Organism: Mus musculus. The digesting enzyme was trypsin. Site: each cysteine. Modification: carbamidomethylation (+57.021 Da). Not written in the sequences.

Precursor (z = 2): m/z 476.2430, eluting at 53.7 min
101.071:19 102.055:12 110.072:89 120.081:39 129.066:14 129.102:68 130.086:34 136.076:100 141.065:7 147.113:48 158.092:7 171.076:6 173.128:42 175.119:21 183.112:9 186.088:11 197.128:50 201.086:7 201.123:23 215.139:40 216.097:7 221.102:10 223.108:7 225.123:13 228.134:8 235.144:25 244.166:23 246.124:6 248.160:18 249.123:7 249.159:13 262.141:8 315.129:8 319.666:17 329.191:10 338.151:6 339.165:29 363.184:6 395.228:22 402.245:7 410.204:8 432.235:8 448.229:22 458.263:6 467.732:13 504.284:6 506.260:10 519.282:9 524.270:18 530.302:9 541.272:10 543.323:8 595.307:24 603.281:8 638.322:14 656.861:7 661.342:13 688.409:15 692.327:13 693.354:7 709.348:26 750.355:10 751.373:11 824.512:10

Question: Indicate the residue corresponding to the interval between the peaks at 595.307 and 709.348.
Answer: The spacing comes out at 114.041. That corresponds to asparagine (N), residue mass 114.043.

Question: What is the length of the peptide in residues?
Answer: The peptide has 8 residues.

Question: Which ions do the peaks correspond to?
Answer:
- 147.113: y1 +K
- 248.160: y2 +T
- 395.228: y3 +F
- 524.270: y4 +E
- 595.307: y5 +A
- 709.348: y6 +N
- 129.102: y1-18
- 130.086: y1-17
- 506.260: y4-18
- 692.327: y6-17
- 225.123: b2-18
- 339.165: b3-18
- 410.204: b4-18
- 102.055: a1
- 215.139: a2
- 467.732: precursor-17^2
- 315.129: internal-NAE
- 120.081: F immonium

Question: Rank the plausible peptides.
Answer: {"ELNAEFTK": "99%"}